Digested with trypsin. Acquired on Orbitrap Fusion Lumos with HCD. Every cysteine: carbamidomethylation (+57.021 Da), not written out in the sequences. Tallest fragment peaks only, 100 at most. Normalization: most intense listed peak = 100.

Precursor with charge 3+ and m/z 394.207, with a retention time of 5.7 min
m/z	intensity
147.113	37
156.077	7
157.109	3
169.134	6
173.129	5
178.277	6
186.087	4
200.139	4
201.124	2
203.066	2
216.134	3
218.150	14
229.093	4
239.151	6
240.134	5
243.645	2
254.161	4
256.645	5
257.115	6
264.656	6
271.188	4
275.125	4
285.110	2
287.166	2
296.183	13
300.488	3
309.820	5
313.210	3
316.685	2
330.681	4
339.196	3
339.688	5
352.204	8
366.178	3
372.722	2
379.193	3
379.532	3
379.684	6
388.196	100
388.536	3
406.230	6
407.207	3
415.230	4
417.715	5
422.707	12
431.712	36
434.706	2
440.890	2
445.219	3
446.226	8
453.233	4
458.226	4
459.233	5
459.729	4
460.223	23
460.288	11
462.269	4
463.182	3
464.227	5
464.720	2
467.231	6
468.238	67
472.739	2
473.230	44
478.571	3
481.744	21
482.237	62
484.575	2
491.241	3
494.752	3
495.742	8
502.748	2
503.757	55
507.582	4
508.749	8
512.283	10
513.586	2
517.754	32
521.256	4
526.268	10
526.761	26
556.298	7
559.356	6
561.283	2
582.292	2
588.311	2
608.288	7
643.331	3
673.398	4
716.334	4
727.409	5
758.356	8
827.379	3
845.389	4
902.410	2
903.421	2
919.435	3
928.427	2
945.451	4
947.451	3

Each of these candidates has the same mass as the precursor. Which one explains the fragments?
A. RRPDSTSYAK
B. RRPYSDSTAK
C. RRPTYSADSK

RRPYSDSTAK, choice B.

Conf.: 0.99
Peak annotations:
mz,ion
147.113,y1
157.109,b2(2+)
200.139,y2-H2O
201.124,y2-NH3
203.066,internal SD
218.150,y2
254.161,internal RP
287.166,b4(2+)
296.183,b2-NH3
313.210,b2
330.681,b5(2+)
379.193,b6-H2O(2+)
379.684,b6-NH3(2+)
388.196,b6(2+)
388.536,precursor-NH3(3+)
406.230,y4
422.707,b7-H2O(2+)
431.712,b7(2+)
434.706,y8(2+)
463.182,internal PYSD
473.230,b8-H2O(2+)
482.237,b8(2+)
503.757,y9-H2O(2+)
508.749,b9-H2O(2+)
517.754,b9(2+)
521.256,y5
556.298,b4-NH3
608.288,y6
643.331,b5-NH3
758.356,b6-NH3
845.389,b7-NH3
945.451,b8-H2O